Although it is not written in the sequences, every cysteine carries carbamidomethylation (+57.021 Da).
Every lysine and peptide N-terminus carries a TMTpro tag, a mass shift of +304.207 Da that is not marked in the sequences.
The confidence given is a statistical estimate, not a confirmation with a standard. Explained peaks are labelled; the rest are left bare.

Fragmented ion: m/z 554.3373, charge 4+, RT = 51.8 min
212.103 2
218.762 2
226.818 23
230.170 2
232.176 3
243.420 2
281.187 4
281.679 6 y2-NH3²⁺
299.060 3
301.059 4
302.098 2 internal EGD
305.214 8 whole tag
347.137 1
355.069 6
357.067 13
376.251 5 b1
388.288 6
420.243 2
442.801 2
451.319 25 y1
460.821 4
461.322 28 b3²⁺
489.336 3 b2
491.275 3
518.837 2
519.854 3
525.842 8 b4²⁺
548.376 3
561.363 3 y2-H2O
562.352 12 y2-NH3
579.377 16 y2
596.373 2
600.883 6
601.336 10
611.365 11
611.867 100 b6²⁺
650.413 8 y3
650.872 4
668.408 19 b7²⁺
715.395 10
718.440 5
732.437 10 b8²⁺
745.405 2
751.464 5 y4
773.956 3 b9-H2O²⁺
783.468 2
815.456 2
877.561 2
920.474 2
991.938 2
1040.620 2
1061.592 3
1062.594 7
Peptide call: ALKEGDIQTAQK
Certainty: 99%
PTMs: only the fixed ones | Error: -0.0 ppm | Cleavages seen: 10 of 11 | Neutral mass: 2213.320 Da | Order not fixed by the main ion series: G5-D6

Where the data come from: Peptides were generated by digestion with trypsin. The experiment used Orbitrap Fusion Lumos as its mass spectrometer.